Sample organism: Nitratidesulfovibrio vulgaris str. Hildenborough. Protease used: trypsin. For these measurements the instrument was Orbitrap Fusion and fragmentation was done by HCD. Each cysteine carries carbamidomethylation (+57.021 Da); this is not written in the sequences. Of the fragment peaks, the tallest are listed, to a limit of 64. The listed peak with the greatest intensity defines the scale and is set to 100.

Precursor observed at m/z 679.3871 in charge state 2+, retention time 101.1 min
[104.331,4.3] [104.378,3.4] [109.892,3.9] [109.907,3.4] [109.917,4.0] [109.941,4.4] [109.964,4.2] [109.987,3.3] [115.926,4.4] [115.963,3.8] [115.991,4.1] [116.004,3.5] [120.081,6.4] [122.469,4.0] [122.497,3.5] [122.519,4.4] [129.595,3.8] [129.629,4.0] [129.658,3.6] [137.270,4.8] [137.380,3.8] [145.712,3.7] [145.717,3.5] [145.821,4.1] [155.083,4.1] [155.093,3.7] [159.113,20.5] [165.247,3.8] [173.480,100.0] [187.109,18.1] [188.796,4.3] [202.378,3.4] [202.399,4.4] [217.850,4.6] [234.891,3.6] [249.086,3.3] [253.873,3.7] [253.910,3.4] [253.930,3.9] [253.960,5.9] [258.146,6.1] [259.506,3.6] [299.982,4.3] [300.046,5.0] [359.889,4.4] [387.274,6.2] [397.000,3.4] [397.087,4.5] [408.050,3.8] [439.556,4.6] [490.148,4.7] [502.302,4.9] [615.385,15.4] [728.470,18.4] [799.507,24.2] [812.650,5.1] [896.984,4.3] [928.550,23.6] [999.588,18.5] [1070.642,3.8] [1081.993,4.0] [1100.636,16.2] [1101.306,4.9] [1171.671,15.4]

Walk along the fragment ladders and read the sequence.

The precursor, m/z 679.3871 with charge state 2+, has neutral mass 1356.760 Da.

y fragments, read from the C-terminus, starting with one water and one proton (19.018):
y ion 387.274: +368.256 = a gap that this step does not resolve
y ion 502.302: +115.028 = D
y ion 615.385: +113.083 = L/I
y ion 728.470: +113.085 = L/I
y ion 799.507: +71.037 = A
y ion 928.550: +129.043 = E
y ion 999.588: +71.038 = A
y ion 1100.636: +101.048 = T
y ion 1171.671: +71.035 = A
From the end of the y ladder to the whole peptide (MH+): 186.10 = tentatively W, or S + V, order unknown

Start at 1.007 (a proton) and follow the b series from the N-terminus:
b2 187.109: +186.102 = tentatively S + V, order unknown
b3 258.146: +71.037 = A

That gives [186.102 Da]ATAEALLD[368.256 Da]; these steps do not settle the rest. Read L as L or I.

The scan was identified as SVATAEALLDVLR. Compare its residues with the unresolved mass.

SV accounts for the 186.102 gap (calc. 186.100).
VLR accounts for the 368.256 gap (calc. 368.254).
Calculated mass 1356.761 Da; observed 1356.760 Da.

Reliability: confident, 99%
Matched peaks:
y7	799.51
y8	928.55
a2	159.11
y9	999.59
y6	728.47
b2	187.11
y10	1100.64
y5	615.39
y11	1171.67
y3	387.27
b3	258.15
y4	502.30